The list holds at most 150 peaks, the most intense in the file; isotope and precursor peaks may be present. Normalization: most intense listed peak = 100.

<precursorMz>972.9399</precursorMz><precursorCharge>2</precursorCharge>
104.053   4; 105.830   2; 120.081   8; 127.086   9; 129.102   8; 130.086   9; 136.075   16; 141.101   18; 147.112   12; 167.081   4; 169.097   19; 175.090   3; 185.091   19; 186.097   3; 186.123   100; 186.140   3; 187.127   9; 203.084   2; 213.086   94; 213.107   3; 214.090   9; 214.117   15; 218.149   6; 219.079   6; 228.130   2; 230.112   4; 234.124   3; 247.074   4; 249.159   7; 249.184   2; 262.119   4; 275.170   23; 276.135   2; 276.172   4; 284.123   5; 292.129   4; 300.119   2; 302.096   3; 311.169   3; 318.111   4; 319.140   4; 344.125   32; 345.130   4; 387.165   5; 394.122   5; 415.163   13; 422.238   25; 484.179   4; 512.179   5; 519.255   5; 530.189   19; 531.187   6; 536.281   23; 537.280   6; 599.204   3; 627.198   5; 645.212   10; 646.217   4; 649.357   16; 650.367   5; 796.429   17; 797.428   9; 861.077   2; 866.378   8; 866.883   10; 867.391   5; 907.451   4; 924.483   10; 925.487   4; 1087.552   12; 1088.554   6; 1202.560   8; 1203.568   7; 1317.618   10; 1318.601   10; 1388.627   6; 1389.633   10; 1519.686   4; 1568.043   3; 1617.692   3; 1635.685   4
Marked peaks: 147.112 = y1 +K, 218.149 = y2 +A, 275.170 = y3 +G, 422.238 = y4 +F, 536.281 = y5 +N, 649.357 = y6 +L, 796.429 = y7 +F, 924.483 = y8 +Q, 1087.552 = y9 +Y, 1202.560 = y10 +D, 1317.618 = y11 +D, 1388.627 = y12 +A, 1519.686 = y13 +M, 866.378 = y15++ +PD, 214.117 = b2 +NV, 311.169 = b3 +P, 129.102 = y1-H2O, 130.086 = y1-NH3, 519.255 = y5-NH3, 907.451 = y8-NH3, 1617.692 = y14-NH3, 186.123 = a2, 175.090 = internal MA-CO, 185.091 = internal PD-CO, 203.084 = internal MA, 213.086 = internal PD, 219.079 = internal DM-CO, 234.124 = internal NF-CO, 247.074 = internal DM, 262.119 = internal NF, 276.135 = internal QF, 292.129 = internal YQ, 302.096 = internal ADD, 318.111 = internal DMA, 319.140 = internal NFG, 344.125 = internal PDM, 394.122 = internal DDY, 415.163 = internal PDMA, 530.189 = internal PDMAD, 645.212 = internal PDMADD, 104.053 = Imm-M, 120.081 = Imm-F, 136.075 = Imm-Y, 187.127 = a2 isotope, 214.090 = internal PD isotope, 276.172 = y3 isotope, 345.130 = internal PDM isotope, 537.280 = y5 isotope, 646.217 = internal PDMADD isotope, 797.428 = y7 isotope, 866.883 = y15++ isotope, 867.391 = y15++ 2nd isotope, 925.487 = y8 isotope, 1088.554 = y9 isotope, 1203.568 = y10 isotope
Peptide: NVPDMADDYQFLNFGAK [0.99]
Modified residues: none | Share of listed intensity explained: 82% | Bond coverage: 15 of 16 | Stretches of unproven order: N1-V2

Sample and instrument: The digestion used trypsin. Fragmentation was carried out by HCD, with Q Exactive as the instrument.